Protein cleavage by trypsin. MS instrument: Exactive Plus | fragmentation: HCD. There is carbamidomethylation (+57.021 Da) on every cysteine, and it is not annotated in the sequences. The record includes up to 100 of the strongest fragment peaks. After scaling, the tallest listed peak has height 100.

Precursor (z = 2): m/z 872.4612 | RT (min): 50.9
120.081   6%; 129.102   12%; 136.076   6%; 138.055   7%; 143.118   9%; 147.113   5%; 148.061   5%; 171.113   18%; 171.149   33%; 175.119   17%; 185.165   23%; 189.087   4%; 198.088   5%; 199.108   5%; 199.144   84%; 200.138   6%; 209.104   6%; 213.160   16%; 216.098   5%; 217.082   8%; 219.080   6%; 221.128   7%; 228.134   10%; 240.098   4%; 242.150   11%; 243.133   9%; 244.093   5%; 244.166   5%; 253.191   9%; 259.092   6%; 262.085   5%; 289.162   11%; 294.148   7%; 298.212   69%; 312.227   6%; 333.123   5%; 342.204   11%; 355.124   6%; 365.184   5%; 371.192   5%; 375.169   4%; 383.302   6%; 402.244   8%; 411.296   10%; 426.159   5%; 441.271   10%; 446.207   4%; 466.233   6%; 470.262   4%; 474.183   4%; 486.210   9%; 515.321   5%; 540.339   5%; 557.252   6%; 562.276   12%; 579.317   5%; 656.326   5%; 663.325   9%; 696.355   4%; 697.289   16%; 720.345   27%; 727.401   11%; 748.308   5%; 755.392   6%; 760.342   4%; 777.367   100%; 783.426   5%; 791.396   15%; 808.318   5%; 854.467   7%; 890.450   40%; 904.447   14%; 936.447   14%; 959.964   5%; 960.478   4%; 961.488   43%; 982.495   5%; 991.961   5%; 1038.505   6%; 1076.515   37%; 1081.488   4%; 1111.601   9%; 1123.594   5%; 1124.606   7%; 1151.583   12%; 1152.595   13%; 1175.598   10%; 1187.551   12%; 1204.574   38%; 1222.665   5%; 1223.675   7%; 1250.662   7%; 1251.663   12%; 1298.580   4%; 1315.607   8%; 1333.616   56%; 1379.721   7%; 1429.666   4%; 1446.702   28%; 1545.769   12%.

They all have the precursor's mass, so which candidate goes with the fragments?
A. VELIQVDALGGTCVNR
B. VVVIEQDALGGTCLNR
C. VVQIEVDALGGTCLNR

VVVIEQDALGGTCLNR, labeled B. b and y ions with a match: 3 for A, 20 for B and 15 for C.

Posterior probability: 90%
Peak assignments:
m/z 777.367: y7
m/z 199.144: b2
m/z 298.212: b3
m/z 1333.616: y12
m/z 961.488: y9
m/z 890.450: y8
m/z 1204.574: y11
m/z 1076.515: y10
m/z 171.149: a2
m/z 1446.702: y13
m/z 720.345: y6
m/z 185.165: int(VI-28)
m/z 171.113: int(LG)
m/z 175.119: y1
m/z 213.160: int(VI)
m/z 562.276: y4
m/z 1545.769: y14
m/z 1187.551: y11-17
m/z 342.204: int(VIE)
m/z 289.162: y2
m/z 242.150: int(ALG)
m/z 411.296: b4
m/z 441.271: int(VVIE)
m/z 228.134: int(LN)
m/z 143.118: int(LG-28)
m/z 243.133: int(IE)
m/z 663.325: y5
m/z 1315.607: y12-18
m/z 402.244: y3
m/z 854.467: b8
m/z 383.302: a4
m/z 200.138: int(LN-28)
m/z 312.227: int(VVI)
m/z 244.093: int(QD)
m/z 371.192: int(IEQ)
m/z 540.339: b5
m/z 198.088: int(GGT-18)
m/z 262.085: int(TC)
m/z 783.426: b7
m/z 216.098: int(GGT)
m/z 760.342: y7-17
m/z 470.262: int(VIEQ)
m/z 375.169: int(TCL)
m/z 1429.666: y13-17